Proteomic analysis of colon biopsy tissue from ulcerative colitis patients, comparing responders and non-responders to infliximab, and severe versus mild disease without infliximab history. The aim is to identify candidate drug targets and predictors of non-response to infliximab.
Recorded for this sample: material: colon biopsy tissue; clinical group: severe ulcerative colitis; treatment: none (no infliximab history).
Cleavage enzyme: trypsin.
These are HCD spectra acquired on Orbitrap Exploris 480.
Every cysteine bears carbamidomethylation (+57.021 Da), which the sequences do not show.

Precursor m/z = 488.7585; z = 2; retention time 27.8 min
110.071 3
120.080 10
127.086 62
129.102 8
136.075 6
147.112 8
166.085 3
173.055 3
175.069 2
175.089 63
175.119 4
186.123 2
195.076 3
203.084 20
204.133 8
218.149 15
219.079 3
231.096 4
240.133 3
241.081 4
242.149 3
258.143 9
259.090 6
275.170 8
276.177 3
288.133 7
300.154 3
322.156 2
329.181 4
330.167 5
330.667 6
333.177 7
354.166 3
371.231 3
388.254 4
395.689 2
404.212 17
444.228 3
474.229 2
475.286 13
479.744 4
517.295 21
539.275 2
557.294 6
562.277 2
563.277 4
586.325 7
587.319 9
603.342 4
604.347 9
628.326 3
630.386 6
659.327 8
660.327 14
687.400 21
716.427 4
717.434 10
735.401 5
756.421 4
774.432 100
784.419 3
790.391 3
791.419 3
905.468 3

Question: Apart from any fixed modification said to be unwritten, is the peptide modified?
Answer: None.

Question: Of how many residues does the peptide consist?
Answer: 10 residues.

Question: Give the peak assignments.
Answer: y8 = 774.43 | a2 = 175.09 | y5 = 517.30 | y7 = 687.40 | b2 = 203.08 | y4 = 404.21 | y2 = 218.15 | internal SGL = 258.14 | y1 = 147.11 | y1-H2O = 129.10 | y3 = 333.18 | y8-H2O = 756.42 | internal IAD = 300.15 | internal SGL-H2O = 240.13 | y9 = 905.47 | internal MS = 219.08

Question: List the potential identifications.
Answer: AMSGLIADAK
Estimated confidence: 99%

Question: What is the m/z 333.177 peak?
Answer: The m/z 333.177 peak is y3, meaning the last 3 residues (DAK), charge 1+.